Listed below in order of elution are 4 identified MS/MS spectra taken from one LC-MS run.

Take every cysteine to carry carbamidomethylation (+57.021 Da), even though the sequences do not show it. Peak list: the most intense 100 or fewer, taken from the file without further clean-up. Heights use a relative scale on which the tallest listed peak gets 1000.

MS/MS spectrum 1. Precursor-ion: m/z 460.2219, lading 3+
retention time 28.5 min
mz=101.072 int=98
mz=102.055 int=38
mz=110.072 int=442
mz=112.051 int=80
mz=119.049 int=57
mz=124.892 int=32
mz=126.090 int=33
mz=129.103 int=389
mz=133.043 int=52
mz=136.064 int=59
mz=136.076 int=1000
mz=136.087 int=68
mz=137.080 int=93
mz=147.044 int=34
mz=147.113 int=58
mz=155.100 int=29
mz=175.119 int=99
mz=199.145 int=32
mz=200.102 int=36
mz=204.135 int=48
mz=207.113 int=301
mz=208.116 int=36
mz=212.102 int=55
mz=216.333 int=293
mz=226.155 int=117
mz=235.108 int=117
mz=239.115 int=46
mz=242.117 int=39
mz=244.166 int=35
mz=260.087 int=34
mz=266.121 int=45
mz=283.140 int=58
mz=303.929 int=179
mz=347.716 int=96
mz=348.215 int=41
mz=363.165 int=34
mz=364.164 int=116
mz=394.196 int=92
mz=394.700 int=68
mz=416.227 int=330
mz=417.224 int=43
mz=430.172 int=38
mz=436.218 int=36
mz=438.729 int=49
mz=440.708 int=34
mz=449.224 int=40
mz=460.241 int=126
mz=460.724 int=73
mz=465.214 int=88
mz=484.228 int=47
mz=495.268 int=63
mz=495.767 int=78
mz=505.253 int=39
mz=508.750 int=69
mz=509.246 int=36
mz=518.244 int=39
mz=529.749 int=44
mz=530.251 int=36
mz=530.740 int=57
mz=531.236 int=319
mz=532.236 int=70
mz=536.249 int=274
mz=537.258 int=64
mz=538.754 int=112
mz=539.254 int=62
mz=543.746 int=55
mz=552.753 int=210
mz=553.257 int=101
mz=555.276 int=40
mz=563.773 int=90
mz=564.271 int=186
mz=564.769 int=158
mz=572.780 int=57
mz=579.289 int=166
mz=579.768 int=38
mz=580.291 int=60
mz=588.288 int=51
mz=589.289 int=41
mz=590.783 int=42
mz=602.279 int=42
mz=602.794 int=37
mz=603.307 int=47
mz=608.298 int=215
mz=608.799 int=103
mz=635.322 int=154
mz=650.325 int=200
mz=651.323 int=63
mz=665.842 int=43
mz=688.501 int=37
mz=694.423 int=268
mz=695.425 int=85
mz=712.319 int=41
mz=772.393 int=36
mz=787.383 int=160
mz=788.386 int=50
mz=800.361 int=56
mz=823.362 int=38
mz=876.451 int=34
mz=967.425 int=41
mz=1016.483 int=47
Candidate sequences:
  YAQTQHAYPGSR [0.99]
Share of listed intensity explained: 46%; Cleavages seen: 9 of 11; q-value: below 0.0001
Explained peaks: 136.076 immonium Y | 110.072 immonium H | 416.227 y(4) | 207.113 a(2) | 608.298 y(11)^2+ | 650.325 y(6) | 564.271 y(10)-17^2+ | 579.289 y(5) | 787.383 y(7) | 564.769 y(10)-17^2+ 13C | 235.108 b(2) | 608.799 y(11)^2+ 13C | 175.119 y(1) | 101.072 immonium Q | 137.080 immonium Y 13C | 394.196 y(7)^2+ | 563.773 y(10)-18^2+ | 508.750 y(9)^2+ | 394.700 y(7)^2+ 13C | 651.323 y(6) 13C | 580.291 y(5) 13C | 530.740 b(9)^2+ | 572.780 y(10)^2+ | 800.361 b(7) | 788.386 y(7) 13C | 1016.483 y(9) | 449.224 y(8)-18^2+ | 208.116 a(2) 13C | 200.102 y(4)-17^2+ | 363.165 b(3)

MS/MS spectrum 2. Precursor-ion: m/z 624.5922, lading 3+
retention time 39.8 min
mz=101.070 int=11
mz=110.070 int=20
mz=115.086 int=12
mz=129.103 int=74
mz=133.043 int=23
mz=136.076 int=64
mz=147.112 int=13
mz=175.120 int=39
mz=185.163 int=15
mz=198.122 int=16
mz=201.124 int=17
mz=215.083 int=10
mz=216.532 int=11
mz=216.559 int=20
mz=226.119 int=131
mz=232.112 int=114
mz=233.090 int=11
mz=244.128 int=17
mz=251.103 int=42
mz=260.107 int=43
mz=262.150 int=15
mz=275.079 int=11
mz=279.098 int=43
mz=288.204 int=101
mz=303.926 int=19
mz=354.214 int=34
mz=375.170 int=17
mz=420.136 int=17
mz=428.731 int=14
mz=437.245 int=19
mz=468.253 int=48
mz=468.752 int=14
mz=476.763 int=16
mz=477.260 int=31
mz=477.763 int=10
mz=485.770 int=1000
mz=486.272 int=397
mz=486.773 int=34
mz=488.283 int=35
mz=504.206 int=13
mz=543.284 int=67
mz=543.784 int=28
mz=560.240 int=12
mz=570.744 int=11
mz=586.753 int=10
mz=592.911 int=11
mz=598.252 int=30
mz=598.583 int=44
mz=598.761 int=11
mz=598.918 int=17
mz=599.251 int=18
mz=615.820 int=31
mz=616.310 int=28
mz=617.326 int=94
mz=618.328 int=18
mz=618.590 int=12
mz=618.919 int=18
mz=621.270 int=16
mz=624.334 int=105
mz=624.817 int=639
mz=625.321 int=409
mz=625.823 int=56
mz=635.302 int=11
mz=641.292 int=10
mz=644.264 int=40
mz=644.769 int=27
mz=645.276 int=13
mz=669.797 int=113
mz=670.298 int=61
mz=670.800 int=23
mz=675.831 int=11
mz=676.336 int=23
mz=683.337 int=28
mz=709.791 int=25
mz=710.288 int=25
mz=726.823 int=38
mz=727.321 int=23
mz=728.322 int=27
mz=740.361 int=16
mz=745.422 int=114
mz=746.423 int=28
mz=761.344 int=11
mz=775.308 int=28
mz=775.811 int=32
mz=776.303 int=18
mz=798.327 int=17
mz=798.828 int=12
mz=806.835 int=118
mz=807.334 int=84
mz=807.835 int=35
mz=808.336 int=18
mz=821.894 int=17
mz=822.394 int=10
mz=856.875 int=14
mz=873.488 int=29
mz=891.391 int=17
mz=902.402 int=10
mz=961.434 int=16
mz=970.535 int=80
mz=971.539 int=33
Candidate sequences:
  CVCNPGFTGEDCGSRR [0.90]
Share of listed intensity explained: 15%; Cleavages seen: 6 of 15; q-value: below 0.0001
Explained peaks: 806.835 y(14)^2+ | 232.112 a(2) | 669.797 y(12)^2+ | 807.334 y(14)^2+ 13C | 670.298 y(12)^2+ 13C | 260.107 b(2) | 175.120 y(1) | 726.823 y(13)^2+ | 807.835 y(14)^2+ 13C2 | 727.321 y(13)^2+ 13C | 133.043 a(1) | 670.800 y(12)^2+ 13C2 | 618.919 parent-17^3+ | 808.336 y(14)^2+ 13C3 | 420.136 b(3) | 798.327 y(14)-17^2+ | 621.270 y(11)^2+ | 618.590 parent-18^3+ | 798.828 y(14)-17^2+ 13C | 635.302 y(5)
Apparently also in the isolation window: YDPQKEAELR (2+, m/z 624.82): 279.098 b(2) | 288.204 y(2) | 488.283 y(4) | 504.206 b(4) | 617.326 y(5) | 745.422 y(6) | 761.344 b(6) | 961.434 b(8) | 970.535 y(8)

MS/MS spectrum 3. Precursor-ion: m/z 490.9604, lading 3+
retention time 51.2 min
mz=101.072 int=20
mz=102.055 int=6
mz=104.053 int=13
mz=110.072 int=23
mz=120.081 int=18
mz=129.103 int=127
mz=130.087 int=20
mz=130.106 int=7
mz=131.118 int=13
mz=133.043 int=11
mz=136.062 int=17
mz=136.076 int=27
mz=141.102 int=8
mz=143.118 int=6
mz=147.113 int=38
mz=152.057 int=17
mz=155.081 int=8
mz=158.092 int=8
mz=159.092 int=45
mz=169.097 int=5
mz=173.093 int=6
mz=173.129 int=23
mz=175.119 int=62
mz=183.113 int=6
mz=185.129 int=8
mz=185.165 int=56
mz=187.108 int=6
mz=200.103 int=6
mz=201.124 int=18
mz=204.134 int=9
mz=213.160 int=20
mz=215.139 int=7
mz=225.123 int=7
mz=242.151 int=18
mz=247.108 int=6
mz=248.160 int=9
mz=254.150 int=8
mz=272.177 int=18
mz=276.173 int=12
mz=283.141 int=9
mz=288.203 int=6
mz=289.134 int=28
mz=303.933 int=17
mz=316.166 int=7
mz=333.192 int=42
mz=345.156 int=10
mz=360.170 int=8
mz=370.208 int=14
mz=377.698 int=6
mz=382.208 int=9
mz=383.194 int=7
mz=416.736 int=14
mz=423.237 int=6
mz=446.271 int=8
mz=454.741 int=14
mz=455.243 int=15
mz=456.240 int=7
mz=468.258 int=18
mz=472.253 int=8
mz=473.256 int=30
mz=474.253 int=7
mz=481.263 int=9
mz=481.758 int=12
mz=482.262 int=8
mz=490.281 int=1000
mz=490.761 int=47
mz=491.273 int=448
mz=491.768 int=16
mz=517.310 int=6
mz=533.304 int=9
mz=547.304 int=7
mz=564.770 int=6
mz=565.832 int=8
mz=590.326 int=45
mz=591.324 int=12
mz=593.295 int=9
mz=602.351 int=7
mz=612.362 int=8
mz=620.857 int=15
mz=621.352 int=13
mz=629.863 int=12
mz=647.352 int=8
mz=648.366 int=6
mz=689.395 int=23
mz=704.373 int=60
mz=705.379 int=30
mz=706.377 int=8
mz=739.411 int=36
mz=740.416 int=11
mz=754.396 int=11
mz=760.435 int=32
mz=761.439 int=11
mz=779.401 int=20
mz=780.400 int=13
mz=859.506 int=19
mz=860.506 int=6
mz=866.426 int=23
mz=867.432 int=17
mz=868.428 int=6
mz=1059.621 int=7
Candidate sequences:
  VLQATVVAVGSGGKGK [0.99]
Share of listed intensity explained: 17%; Cleavages seen: 11 of 15; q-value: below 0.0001
Explained peaks: 129.103 y(1)-18 | 185.165 a(2) | 590.326 y(7) | 147.113 y(1) | 760.435 y(9) | 689.395 y(8) | 101.072 immonium Q | 130.087 y(1)-17 | 213.160 b(2) | 859.506 y(10) | 620.857 y(14)-18^2+ | 621.352 y(14)-18^2+ 13C | 629.863 y(14)^2+ | 591.324 y(7) 13C | 761.439 y(9) 13C | 204.134 y(2) | 533.304 y(6) | 446.271 y(5) | 565.832 y(13)^2+ | 1059.621 y(12) | 130.106 y(1)-18 13C | 860.506 y(10) 13C | 187.108 y(2)-17

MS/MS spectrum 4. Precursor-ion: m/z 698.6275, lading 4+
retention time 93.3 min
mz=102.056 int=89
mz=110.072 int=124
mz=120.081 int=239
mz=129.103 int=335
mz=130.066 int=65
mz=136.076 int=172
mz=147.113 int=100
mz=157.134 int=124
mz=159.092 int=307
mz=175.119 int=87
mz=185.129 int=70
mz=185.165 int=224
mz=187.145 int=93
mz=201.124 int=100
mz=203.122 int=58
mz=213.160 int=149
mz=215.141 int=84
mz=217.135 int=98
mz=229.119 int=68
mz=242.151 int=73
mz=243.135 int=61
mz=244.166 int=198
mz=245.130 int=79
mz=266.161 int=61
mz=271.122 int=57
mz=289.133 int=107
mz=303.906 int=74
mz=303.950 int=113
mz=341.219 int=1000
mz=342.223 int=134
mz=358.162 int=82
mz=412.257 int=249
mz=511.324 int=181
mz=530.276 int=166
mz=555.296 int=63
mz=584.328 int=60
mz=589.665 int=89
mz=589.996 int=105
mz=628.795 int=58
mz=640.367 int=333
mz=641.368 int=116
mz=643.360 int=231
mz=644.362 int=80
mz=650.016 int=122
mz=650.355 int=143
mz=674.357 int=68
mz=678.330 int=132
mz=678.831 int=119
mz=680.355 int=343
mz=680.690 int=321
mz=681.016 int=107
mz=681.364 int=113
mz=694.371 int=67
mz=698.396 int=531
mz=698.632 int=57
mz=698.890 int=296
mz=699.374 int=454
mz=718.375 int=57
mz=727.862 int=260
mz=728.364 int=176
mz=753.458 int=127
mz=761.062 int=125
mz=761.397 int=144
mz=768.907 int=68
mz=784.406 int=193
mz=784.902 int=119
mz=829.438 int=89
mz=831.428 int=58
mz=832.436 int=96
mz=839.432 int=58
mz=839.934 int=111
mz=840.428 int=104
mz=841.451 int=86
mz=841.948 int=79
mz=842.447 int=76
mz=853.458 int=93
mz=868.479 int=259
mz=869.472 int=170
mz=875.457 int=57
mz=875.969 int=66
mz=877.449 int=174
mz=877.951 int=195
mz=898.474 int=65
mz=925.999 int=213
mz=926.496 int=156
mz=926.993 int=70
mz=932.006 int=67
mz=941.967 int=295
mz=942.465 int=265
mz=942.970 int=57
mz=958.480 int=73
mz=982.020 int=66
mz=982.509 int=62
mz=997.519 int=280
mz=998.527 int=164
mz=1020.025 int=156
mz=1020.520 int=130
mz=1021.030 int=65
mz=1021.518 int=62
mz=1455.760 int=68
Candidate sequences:
  CKAAVLWELHKPFTIEDIEVAPPK [0.99]
Share of listed intensity explained: 55%; Cleavages seen: 16 of 23; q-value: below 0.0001
Explained peaks: 341.219 y(3) | 680.355 b(17)^3+ | 129.103 y(1)-18 | 640.367 y(6) | 680.690 b(17)^3+ 13C | 159.092 immonium W | 997.519 y(9) | 868.479 y(8) | 412.257 y(4) | 120.081 immonium F | 643.360 b(6) | 185.165 internal-VL-28 | 244.166 y(2) | 511.324 y(5) | 530.276 b(5) | 998.527 y(9) 13C | 1020.025 b(17)^2+ | 213.160 internal-VL | 761.397 b(19)^3+ 13C | 342.223 y(3) 13C | 1020.520 b(17)^2+ 13C | 753.458 y(7) | 761.062 b(19)^3+ | 110.072 immonium H | 641.368 y(6) 13C | 289.133 b(2) | 147.113 y(1) | 201.124 internal-DI-28 | 217.135 internal-PF-28 | 832.436 b(14)-18^2+ | 187.145 internal-TI-28 | 102.056 immonium E | 829.438 b(7) | 841.451 b(14)^2+ | 215.141 internal-TI | 358.162 internal-IED | 644.362 b(6) 13C | 841.948 b(14)^2+ 13C | 245.130 internal-PF | 842.447 b(14)^2+ 13C2 | 958.480 b(8) | 242.151 internal-AAV | 229.119 internal-DI | 1455.760 y(13) | 694.371 parent-17^4+ | 982.020 y(17)^2+ | 1021.030 b(17)^2+ 13C2 | 266.161 internal-HK | 243.135 internal-EL | 271.122 b(2)-18 | 698.632 parent^4+

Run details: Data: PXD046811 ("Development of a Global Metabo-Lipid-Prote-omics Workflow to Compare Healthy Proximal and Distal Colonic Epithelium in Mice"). Source species: Mus musculus. Experimental condition: genotype: wild type; health: healthy. Proteins were digested with trypsin. Fragmentation was carried out by HCD, with Q Exactive HF-X as the instrument.